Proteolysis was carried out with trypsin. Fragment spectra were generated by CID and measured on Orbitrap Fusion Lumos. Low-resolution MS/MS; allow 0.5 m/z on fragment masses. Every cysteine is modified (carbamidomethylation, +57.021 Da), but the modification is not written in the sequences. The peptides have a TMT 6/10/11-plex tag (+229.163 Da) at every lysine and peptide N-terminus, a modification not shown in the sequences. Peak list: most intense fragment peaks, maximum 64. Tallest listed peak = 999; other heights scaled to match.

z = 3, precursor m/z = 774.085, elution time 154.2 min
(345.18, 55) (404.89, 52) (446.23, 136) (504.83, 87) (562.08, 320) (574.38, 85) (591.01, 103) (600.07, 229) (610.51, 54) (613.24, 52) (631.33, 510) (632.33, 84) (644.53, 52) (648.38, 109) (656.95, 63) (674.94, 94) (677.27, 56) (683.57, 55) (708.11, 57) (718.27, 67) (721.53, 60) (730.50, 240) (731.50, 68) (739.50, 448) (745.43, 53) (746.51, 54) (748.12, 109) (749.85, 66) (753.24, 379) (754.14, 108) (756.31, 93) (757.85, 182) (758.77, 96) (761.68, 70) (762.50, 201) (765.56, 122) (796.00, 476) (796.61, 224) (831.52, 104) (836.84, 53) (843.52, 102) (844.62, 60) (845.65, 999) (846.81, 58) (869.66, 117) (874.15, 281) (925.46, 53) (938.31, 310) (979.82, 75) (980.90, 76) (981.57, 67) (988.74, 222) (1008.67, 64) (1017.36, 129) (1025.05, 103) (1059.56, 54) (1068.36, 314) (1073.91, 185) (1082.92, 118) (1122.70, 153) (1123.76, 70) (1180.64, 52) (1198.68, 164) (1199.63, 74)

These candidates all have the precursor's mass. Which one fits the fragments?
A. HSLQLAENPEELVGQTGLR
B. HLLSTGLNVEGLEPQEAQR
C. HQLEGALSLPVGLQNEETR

A.

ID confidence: 99%
Ions assigned: 845.65 -> b13(2+) | 631.33 -> y6 | 796.00 -> b12(2+) | 739.50 -> b11(2+) | 562.08 -> b8(2+) | 938.31 -> b15(2+) | 874.15 -> b14(2+) | 730.50 -> y7 | 600.07 -> y11(2+) | 988.74 -> b16(2+) | 1073.91 -> b18(2+) | 1198.68 -> y11 | 1122.70 -> b8 | 446.23 -> y4 | 1017.36 -> b17(2+) | 748.12 -> y14-H2O(2+) | 591.01 -> y11-H2O(2+) | 843.52 -> y8 | 674.94 -> b10(2+) | 504.83 -> b7(2+) | 574.38 -> y5 | 632.33 -> y6 isotope | 1199.63 -> y11 isotope | 1123.76 -> b8 isotope | 731.50 -> y7 isotope | 1008.67 -> b7 | 656.95 -> y12(2+) | 844.62 -> y8 isotope | 721.53 -> y13(2+) | 345.18 -> y3 | 610.51 -> b9(2+) | 404.89 -> b5(2+) | 1180.64 -> y11-H2O